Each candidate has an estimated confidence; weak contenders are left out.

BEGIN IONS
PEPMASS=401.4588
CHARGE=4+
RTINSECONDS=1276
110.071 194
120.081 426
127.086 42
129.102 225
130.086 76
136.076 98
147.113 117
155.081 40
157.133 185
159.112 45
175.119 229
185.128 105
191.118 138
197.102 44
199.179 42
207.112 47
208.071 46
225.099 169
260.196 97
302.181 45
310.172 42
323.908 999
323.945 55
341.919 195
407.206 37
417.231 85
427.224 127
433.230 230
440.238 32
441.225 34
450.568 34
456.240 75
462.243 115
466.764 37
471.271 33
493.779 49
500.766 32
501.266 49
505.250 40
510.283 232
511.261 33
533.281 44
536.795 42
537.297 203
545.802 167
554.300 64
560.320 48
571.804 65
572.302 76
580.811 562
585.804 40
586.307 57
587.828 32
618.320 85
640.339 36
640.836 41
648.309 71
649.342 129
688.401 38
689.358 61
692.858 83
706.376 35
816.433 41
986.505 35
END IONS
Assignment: AFSHSSYLRIHER (confidence 99%)
Backbone bonds with an ion: 9 of 12 | Measured neutral mass: 1601.806 Da | Stretches of unproven order: Y7-R9, H11-E12
Peak annotations: 110.071 (imm H) | 120.081 (imm F) | 136.076 (imm Y) | 175.119 (y1) | 191.118 (a2) | 433.230 (y10+++) | 441.225 (y3) | 462.243 (y11+++) | 493.779 (y7++) | 511.261 (y12+++) | 537.297 (y8++) | 554.300 (y4) | 571.804 (y9-H2O++) | 572.302 (y9-NH3++) | 580.811 (y9++) | 640.339 (y10-H2O++) | 640.836 (y10-NH3++) | 649.342 (y10++) | 692.858 (y11++)

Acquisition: Fragmentation was done with HCD. The peptides are synthetic standards.